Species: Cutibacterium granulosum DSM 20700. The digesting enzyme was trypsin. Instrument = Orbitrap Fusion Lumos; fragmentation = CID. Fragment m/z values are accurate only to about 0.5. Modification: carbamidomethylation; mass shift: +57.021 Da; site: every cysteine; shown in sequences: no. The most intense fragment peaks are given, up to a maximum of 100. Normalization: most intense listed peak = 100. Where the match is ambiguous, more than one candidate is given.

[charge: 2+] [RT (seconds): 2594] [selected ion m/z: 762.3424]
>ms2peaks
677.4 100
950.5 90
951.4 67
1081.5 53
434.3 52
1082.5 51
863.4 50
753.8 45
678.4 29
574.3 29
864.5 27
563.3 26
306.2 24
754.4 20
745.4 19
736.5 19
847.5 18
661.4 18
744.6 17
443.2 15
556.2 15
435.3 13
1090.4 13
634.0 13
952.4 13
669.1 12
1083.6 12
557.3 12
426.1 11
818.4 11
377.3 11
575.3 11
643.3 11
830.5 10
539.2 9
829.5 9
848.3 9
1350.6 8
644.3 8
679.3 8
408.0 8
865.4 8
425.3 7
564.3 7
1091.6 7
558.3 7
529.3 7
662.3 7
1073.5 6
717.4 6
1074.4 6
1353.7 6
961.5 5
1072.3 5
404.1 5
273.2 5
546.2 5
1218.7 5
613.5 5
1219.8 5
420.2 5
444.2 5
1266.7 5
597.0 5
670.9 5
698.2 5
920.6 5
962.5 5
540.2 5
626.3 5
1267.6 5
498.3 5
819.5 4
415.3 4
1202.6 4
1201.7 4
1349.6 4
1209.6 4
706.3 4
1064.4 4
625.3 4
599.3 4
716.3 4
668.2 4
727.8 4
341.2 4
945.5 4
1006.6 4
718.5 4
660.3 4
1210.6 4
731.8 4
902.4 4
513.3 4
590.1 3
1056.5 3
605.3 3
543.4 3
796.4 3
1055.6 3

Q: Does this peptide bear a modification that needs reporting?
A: None.

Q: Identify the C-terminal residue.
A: The residue is arginine (R).

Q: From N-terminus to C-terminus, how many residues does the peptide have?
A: 14 amino acid residues.

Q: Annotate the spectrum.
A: [(306.2, "y(2)"), (377.3, "y(3)"), (415.3, "a(5)"), (425.3, "b(5)-H2O"), (426.1, "b(5)-NH3"), (434.3, "y(4)"), (435.3, "y(4) isotope"), (443.2, "b(5)"), (444.2, "b(5) isotope"), (556.2, "b(6)-H2O"), (563.3, "y(5)"), (564.3, "y(5) isotope"), (574.3, "b(6)"), (575.3, "b(6) isotope"), (605.3, "y(10)^2"), (634.0, "y(11)^2"), (643.3, "b(7)-H2O"), (660.3, "y(6)-NH3"), (661.4, "b(7)"), (662.3, "b(7) isotope"), (677.4, "y(6)"), (678.4, "y(6) isotope"), (753.8, "precursor-H2O^2"), (829.5, "b(8)-H2O"), (830.5, "b(8)-NH3"), (847.5, "b(8)"), (848.3, "b(8) isotope"), (863.4, "y(7)"), (864.5, "y(7) isotope"), (950.5, "y(8)"), (951.4, "y(8) isotope"), (961.5, "b(9)"), (1073.5, "b(10)-NH3"), (1081.5, "y(9)"), (1090.4, "b(10)"), (1209.6, "y(10)"), (1210.6, "y(10) isotope"), (1266.7, "y(11)"), (1267.6, "y(11) isotope"), (1349.6, "b(13)"), (1353.7, "y(12)")]

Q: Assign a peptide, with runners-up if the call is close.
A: GLSGQMSWNEGAMR
Estimated probability: 99%

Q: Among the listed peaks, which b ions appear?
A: b5, b6, b7, b8, b9, b10 and b13.

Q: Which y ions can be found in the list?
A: y2, y3, y4, y5, y6, y7, y8, y9, y10, y11 and y12.

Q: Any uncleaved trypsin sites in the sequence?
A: None were missed.